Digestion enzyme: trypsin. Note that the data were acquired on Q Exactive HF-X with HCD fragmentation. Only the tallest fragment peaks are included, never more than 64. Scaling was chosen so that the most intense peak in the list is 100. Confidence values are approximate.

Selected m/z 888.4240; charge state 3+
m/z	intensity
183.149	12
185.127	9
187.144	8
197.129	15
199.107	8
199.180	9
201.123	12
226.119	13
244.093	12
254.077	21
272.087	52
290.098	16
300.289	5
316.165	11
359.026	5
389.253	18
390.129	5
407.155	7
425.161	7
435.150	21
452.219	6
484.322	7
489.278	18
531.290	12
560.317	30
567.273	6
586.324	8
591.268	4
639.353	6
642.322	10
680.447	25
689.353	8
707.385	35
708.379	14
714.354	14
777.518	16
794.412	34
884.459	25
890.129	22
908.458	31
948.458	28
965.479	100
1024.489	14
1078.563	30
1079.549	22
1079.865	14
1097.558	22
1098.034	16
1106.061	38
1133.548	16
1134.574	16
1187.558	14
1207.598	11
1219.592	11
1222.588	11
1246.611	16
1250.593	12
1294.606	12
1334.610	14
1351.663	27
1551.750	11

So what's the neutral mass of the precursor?
Using (m/z − 1.00728) × 3, the mass is 2662.250 Da.

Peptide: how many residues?
25 residues long.

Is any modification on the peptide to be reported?
No, there is none to report.

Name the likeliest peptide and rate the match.
  DSSYPFASKESIGSELGNSFASNIR	confident, 99%

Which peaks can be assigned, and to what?
m/z 201.12: int(SI)
m/z 272.09: b3-H2O
m/z 290.10: b3
m/z 316.17: int(PFA)
m/z 435.15: b4-H2O
m/z 489.28: y4
m/z 531.29: int(PFASK)
m/z 560.32: y5
m/z 591.27: b11-H2O²⁺
m/z 707.39: y6
m/z 794.41: y7
m/z 908.46: y8
m/z 948.46: y18²⁺
m/z 965.48: y9
m/z 1078.56: y10
m/z 1097.56: y21-NH3²⁺
m/z 1106.06: y21²⁺
m/z 1207.60: y11
m/z 1222.59: y23-NH3²⁺
m/z 1294.61: b12-H2O
m/z 1334.61: y13-NH3
m/z 1351.66: y13
m/z 1551.75: y15

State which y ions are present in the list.
y4, y5, y6, y7, y8, y9, y10, y11, y13, y15, y18 and y21.

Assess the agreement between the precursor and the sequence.
Calculated m/z: 888.4243; error: -0.3 ppm.

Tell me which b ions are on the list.
b3.